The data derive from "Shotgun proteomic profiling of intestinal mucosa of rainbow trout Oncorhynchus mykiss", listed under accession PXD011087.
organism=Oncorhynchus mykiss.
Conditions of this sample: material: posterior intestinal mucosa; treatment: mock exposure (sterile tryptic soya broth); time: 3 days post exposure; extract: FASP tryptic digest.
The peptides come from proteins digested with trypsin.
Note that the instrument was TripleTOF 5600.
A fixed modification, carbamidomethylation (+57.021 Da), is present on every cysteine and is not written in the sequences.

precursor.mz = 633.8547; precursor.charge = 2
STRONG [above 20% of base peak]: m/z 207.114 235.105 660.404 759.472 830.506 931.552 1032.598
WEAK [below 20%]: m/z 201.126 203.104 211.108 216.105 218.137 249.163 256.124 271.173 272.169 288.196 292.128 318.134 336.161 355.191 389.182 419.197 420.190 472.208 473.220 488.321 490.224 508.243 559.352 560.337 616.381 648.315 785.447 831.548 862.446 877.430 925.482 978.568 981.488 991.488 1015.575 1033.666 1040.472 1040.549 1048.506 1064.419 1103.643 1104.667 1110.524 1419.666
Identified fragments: 488.321 is y4, 559.352 is y5, 660.404 is y6, 759.472 is y7, 830.506 is y8, 931.552 is y9, 1032.598 is y10, 1103.643 is y11, 235.105 is b2, 336.161 is b3, 508.243 is b5, 271.173 is y2-NH3, 1015.575 is y10-NH3, 419.197 is b4-H2O, 490.224 is b5-H2O, 207.114 is a2, 203.104 is internal TT
Interpretation: YATTAVTASILR, probability 0.99
PTMs: none
Precursor error: -2.4 ppm
Matched intensity: 69%
Neutral mass: 1265.695 Da
Stretches of unproven order: S9-R12